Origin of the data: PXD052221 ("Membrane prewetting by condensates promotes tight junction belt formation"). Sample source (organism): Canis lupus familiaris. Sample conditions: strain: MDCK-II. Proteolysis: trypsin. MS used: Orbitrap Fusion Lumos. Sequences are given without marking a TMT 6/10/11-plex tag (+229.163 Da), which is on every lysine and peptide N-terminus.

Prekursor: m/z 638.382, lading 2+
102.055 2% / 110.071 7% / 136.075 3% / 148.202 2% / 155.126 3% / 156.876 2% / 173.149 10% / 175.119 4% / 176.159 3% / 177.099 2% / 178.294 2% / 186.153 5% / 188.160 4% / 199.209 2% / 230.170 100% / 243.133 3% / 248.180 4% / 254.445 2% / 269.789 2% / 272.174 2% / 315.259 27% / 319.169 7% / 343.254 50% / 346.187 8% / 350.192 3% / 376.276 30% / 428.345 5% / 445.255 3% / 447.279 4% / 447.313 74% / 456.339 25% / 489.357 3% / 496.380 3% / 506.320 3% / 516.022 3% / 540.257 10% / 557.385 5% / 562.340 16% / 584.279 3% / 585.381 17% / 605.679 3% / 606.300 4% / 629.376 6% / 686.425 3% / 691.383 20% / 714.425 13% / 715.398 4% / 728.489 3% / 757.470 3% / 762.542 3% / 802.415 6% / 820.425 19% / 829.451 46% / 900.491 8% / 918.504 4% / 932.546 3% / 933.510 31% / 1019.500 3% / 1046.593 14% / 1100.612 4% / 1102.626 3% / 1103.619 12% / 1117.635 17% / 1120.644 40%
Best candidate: LLEEDAK (prob. 0.99)
Modifications: only the fixed ones
Molecular formula: C51[13C]8H100N10[15N]2O18
Calculated mass: 1274.7488 Da
Observed mass: 1274.749 Da
Stretches of unproven order: none
Assignments: 102.055: imm E, 230.170: intact tag, 243.133: LE internal, 315.259: a1+, 343.254: b1+, 376.276: y1+, 428.345: a2+, 447.313: y2+, 456.339: b2+, 557.385: a3+, 562.340: y3+, 585.381: b3+, 629.376: prec-H2O++, 686.425: a4+, 691.383: y4+, 714.425: b4+, 802.415: y5-H2O+, 820.425: y5+, 829.451: b5+, 900.491: b6+, 933.510: y6+